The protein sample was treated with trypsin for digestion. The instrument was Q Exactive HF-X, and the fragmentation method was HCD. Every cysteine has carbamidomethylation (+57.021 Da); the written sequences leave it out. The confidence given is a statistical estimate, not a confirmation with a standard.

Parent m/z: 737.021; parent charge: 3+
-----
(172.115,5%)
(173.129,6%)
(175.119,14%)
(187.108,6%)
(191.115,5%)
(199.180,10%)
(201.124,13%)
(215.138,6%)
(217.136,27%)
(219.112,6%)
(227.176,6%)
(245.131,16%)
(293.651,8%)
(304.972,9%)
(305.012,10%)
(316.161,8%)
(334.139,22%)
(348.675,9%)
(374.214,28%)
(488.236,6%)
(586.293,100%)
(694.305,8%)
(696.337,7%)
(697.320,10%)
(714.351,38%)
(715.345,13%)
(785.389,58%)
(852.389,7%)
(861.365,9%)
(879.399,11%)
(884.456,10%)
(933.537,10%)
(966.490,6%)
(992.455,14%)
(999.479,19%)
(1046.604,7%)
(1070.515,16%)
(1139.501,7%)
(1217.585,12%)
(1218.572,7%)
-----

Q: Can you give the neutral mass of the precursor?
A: 2208.041 Da, the result of (m/z minus 1.00728) times 3.

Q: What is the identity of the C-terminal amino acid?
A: R, that is, arginine.

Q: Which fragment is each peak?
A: {"y(1)": 175.119, "y(3)": 374.214, "y(5)": 586.293, "y(5) 2+": 293.651, "y(6)": 714.351, "y(7)": 785.389, "y(8)": 884.456, "y(9)": 999.479, "y(10)": 1070.515, "y(11)": 1217.585, "b(2)": 245.131, "b(9)": 992.455, "y(6)-H2O": 696.337, "y(6)-NH3": 697.320, "y(6)-H2O 2+": 348.675, "b(8)-H2O": 861.365, "a(2)": 217.136, "internal-TI": 215.138, "internal-FA": 219.112, "internal-FAD": 334.139}

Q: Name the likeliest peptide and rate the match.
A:
- MLMGMVDTIFADVAQPDQAR (prob. 99%)